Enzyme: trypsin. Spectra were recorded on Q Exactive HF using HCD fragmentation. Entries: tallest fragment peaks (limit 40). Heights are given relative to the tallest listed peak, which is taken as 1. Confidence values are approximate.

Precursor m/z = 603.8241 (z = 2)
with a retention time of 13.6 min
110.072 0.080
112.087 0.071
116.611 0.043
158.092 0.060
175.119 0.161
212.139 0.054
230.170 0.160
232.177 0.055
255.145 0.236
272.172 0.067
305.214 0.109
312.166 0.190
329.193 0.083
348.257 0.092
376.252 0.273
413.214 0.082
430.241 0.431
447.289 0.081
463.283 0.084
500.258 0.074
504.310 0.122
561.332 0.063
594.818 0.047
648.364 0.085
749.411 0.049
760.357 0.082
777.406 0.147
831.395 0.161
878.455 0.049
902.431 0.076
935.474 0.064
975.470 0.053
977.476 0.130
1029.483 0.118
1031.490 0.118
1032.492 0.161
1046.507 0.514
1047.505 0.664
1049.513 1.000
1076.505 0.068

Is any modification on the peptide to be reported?
Yes, the peptide has a TMTpro tag on the N-terminus.

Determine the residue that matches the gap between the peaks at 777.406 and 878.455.
The observed gap, 101.049, agrees with the residue mass of threonine (T), 101.048.

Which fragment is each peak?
{"175.12": "y1", "272.17": "y2", "329.19": "y3", "430.24": "y4", "760.36": "y8", "831.40": "y9", "376.25": "b1", "447.29": "b2", "504.31": "b3", "561.33": "b4", "648.36": "b5", "777.41": "b6", "878.46": "b7", "935.47": "b8", "158.09": "y1-NH3", "255.15": "y2-NH3", "312.17": "y3-NH3", "413.21": "y4-NH3", "348.26": "a1", "749.41": "a6", "594.82": "parent-H2O^2", "112.09": "imm. R-NH3", "305.21": "tag ion"}

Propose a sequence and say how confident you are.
{"[TMTpro]-AAGGSETGPR": 0.99}

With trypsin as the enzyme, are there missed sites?
No, none.

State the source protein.
Dormancy-associated protein homolog 3 (At1g56220, Q8LD26), residues 120 to 129 (not unique: other genes encoding it, 2).

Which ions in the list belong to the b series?
b1, b2, b3, b4, b5, b6, b7 and b8.